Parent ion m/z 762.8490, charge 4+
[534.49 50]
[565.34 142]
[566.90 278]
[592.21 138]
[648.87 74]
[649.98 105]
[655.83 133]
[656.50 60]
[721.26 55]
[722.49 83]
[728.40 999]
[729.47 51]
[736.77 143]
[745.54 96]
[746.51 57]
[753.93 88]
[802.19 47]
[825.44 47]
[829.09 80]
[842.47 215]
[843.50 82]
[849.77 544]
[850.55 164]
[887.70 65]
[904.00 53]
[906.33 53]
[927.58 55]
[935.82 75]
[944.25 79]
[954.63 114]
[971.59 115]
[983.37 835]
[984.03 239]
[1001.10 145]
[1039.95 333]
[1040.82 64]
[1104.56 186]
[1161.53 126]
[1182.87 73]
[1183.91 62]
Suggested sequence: INTYDWFKEHLTSVDDIENYDSTDK, 0.90
Mods: none
Error: -0.1 ppm
Bonds covered: 5 of 24
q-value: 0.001
Source protein: Pyruvate ferredoxin oxidoreductase, beta subunit (porB, A0A0H3KCH0)
Residues: 205-229
Protein's organism: Staphylococcus aureus
Observed mass: 3047.367 Da
Ion assignments:
y5	565.34
b16^3+	655.83
y6	728.40
y6 M+1	729.47
b18^3+	736.77
y7-NH3	825.44
y7	842.47
y7 M+1	843.50
y8	971.59
b16^2+	983.37
b17^2+	1039.95
b19^2+	1161.53

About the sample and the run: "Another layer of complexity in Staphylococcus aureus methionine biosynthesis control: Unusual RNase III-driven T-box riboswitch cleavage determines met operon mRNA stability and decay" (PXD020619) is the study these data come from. Species: Staphylococcus aureus subsp. aureus str. Newman. Protease: trypsin. Fragment masses are of low resolution, good to about 0.5 m/z.